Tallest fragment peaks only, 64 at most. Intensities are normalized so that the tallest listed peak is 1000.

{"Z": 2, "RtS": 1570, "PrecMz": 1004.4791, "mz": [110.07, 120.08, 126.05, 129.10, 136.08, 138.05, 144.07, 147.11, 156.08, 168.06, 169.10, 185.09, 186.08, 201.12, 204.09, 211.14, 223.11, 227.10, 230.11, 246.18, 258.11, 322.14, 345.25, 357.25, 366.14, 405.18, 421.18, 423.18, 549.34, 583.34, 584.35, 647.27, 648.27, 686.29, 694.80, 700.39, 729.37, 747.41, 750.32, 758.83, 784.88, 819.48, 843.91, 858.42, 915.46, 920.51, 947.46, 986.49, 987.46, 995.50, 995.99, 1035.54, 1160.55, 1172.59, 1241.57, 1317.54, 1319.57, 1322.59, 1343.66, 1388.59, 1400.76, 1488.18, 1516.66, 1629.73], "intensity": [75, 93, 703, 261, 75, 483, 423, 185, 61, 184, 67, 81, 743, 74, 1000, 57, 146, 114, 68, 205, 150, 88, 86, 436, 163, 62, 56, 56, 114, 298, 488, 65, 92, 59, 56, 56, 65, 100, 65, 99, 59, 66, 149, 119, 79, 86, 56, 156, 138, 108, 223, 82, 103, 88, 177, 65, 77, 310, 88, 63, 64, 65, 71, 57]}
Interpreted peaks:
imm(H) 110.07
imm(F) 120.08
y1-H2O 129.10
imm(Y) 136.08
y1 147.11
a2 223.11
int TGA 230.11
y2 246.18
b3 322.14
y3 345.25
b4-H2O 405.18
b4 423.18
y5 549.34
b6-H2O 647.27
b6-NH3 648.27
b14-NH3^2 686.29
b14^2 694.80
y15^2 729.37
b16-NH3^2 750.32
b16^2 758.83
y16-NH3^2 784.88
y9 819.48
y17^2 843.91
y10 920.51
y11 1035.54
y12 1172.59
b13 1317.54
y14 1343.66
b14 1388.59
b16 1516.66
Top candidate: SYATQNGNHDTGAAAGFVVK (confidence 99%)
Modified residues: none
Precursor error: -0.5 ppm
Bond coverage: 15 of 19
Organism: Diaphorina citri
Precursor neutral mass: 2006.944 Da
Residues whose order the peaks leave open: S1-A3, G7-N8, G12-A13

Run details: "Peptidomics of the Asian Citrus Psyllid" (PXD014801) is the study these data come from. The sample originates from Diaphorina citri. No enzymatic digestion preceded the measurement of these peptides. Instrument = Orbitrap Fusion Lumos.